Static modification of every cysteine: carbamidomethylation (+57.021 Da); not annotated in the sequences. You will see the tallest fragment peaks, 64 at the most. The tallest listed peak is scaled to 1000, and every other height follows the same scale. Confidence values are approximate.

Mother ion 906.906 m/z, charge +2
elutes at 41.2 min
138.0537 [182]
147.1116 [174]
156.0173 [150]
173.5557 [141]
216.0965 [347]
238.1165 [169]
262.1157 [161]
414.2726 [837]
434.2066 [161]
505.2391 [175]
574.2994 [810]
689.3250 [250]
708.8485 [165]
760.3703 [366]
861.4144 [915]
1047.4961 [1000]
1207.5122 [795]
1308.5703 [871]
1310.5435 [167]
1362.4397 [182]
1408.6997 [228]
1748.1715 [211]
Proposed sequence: AATNFTCWTADCPAVK
Certainty: 99%
Chemical formula: C78H117N21O25S2; Calculated monoisotopic mass: 1811.7971 Da; Backbone bonds with an ion: 9 of 15; Measured neutral mass: 1811.797 Da
Peak identities:
147.11	y1
414.27	y4
574.30	y5
689.33	y6
760.37	y7
861.41	y8
1047.50	y9
1207.51	y10
1308.57	y11
505.24	b5
216.10	int TN
262.12	int NF

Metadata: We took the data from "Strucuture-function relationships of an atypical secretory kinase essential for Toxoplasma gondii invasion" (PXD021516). Sample organism: Toxoplasma gondii GT1. Digestion protease: trypsin. Instrument used: Q Exactive Plus.